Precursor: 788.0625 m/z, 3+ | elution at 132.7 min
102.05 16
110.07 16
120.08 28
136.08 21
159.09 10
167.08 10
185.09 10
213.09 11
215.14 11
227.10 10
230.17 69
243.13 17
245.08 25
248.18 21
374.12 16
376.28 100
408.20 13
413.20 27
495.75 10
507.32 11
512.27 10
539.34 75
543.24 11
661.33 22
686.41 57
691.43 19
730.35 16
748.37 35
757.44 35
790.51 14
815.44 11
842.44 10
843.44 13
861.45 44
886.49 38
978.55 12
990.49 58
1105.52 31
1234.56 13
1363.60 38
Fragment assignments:
102.05,immonium E
120.08,immonium F
136.08,immonium Y
215.14,LE-28 internal
230.17,tag ion
243.13,LE internal
245.08,ED internal
374.12,EDE internal
376.28,y1
539.34,y2
661.33,b4
686.41,y3
730.35,b5-18
748.37,b5
757.44,y4
843.44,b6-18
861.45,b6
886.49,y5
990.49,b7
1105.52,b8
1234.56,b9
1363.60,b10
Potential peptides:
1. [TMT6plex]-SQTDSLEDEEIEAFYK[TMT6plex] [0.99]
Modified residues: a TMT 6/10/11-plex tag on the N-terminus and a TMT 6/10/11-plex tag on K16
Calculated monoisotopic mass: 2361.1629 Da
Mass error: +1.2 ppm
Explained intensity: 76%
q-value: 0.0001
Species: Felis catus

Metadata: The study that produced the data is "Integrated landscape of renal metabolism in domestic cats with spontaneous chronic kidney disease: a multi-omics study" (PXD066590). Material from Felis catus was analysed. Sample conditions: material: kidney cortex. enzyme=trypsin. The instrument in this experiment was Orbitrap Fusion Lumos.